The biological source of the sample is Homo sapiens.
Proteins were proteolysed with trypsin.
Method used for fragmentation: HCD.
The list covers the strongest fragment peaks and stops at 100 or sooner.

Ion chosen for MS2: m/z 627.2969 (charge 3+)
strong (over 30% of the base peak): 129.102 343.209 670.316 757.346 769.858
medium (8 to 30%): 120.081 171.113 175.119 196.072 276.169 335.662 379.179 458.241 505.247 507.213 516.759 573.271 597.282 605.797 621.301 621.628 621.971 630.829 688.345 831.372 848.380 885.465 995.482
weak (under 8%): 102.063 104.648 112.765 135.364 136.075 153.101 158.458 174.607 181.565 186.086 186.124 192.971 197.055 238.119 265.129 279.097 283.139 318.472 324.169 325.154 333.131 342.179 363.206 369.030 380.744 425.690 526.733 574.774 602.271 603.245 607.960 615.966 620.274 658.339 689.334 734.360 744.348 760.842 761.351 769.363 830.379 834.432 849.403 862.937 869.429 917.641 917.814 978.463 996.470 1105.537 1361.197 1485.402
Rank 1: [Acetyl]-NGKYDLDFKSPDDPAR - 99%
Modified residues: acetylation on the N-terminus
Monoisotopic mass: 1878.8748 Da
Precursor error: -3.2 ppm
Intensity explained: 62%
Backbone bonds with an ion: 10 of 15
Source protein: Beta-enolase (ENO3, P13929)
Position in protein: 254-269
Species: Homo sapiens
Fragment assignments:
| m/z | ion |
|---|---|
| 175.12 | y1 |
| 343.21 | y3 |
| 458.24 | y4 |
| 573.27 | y5 |
| 670.32 | y6 |
| 335.66 | y6++ |
| 757.35 | y7 |
| 379.18 | y7++ |
| 516.76 | y9++ |
| 769.86 | y13++ |
| 342.18 | b3 |
| 505.25 | b4 |
| 620.27 | b5 |
| 848.38 | b7 |
| 605.80 | b10++ |
| 761.35 | y13-NH3++ |
| 196.07 | b2-H2O |
| 197.06 | b2-NH3 |
| 324.17 | b3-H2O |
| 325.15 | b3-NH3 |
| 603.25 | b5-NH3 |
| 830.38 | b7-H2O |
| 1105.54 | b9-H2O |
| 597.28 | b10-NH3++ |
| 760.84 | b13-NH3++ |
| 186.09 | a2 |
| 621.30 | prec-H2O+++ |
| 621.63 | prec-NH3+++ |
| 186.12 | GK internal |
| 276.17 | FK internal |
| 279.10 | YD internal |
| 363.21 | FKS internal |
| 507.21 | YDLD internal |
| 120.08 | imm F |
| 136.08 | imm Y |